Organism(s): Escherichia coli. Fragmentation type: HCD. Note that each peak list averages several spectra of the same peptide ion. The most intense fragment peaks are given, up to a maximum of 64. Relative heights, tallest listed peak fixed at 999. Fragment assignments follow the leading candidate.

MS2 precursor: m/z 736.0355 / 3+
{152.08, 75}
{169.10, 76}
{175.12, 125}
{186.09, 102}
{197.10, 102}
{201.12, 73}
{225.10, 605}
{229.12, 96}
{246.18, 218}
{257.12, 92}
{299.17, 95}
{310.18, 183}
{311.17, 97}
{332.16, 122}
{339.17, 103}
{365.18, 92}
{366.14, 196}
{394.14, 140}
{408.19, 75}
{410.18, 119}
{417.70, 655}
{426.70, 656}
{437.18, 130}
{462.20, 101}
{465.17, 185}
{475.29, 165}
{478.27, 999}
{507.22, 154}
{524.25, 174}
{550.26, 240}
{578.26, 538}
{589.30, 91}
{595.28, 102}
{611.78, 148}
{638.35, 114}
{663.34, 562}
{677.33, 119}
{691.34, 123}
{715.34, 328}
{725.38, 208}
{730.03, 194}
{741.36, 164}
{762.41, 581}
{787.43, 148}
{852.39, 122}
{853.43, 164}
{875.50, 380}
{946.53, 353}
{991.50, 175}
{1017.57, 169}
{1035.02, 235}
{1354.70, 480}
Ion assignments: y2 +VK = 246.18, y4 +TQ = 475.29, y5 +Y = 638.35, y6 +S = 725.38, y7 +Q = 853.43, y12 = 1354.70, y18++ = 991.50, y19++ +S = 1035.02, b2 +HS = 225.10, b8 = 852.39, b8++ = 426.70, b13++ = 677.33, b14++ +Q = 741.36, b8-H2O++ = 417.70, b12-H2O++ = 611.78, a2 = 197.10, precursor-H2O+++ = 730.03, int VMT = 332.16
ID: HSGIGREN(+0.98)GVMTLQSYTQVK
Estimated probability: 0.90
Intensity explained: 40%
Organism: Escherichia coli
Order taken from the database: G3-N8, G9-L13, T17-Q18, V19-K20